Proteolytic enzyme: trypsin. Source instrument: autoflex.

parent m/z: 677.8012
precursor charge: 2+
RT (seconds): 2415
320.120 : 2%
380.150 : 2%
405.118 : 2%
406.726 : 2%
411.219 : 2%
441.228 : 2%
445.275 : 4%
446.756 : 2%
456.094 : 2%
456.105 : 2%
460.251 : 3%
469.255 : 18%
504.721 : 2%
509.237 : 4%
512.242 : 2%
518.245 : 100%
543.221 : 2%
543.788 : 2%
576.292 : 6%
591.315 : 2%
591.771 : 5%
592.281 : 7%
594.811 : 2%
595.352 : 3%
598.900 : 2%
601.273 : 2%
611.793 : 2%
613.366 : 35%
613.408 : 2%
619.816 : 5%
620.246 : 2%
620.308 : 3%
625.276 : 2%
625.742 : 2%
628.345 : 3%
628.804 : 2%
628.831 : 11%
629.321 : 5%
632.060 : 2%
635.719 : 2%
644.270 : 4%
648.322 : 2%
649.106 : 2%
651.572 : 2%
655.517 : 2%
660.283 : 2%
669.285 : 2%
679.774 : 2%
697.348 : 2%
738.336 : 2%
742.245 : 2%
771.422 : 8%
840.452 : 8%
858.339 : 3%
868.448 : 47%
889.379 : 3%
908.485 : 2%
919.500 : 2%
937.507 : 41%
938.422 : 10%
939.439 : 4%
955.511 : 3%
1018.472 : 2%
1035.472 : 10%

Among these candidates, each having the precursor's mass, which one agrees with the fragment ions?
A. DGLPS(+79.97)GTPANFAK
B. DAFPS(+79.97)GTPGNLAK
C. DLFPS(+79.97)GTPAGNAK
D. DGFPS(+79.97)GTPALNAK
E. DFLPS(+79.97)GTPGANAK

D fits best. Matched b and y fragment ions: 1 for A, 1 for B, 1 for C, 9 for D and 1 for E.

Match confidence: 95%
Assigned peaks: b3 = 320.120 | y4 = 445.275 | y10-98^2 = 469.255 | y10-18^2 = 509.237 | y10^2 = 518.245 | b6-98 = 543.221 | y11^2 = 591.771 | y6 = 613.366 | p-98^2 = 628.804 | b7-98 = 644.270 | p-17^2 = 669.285 | b7 = 742.245 | y8 = 771.422 | y9-98 = 840.452 | y10-98 = 937.507 | y9 = 938.422 | y10-17 = 1018.472 | y10 = 1035.472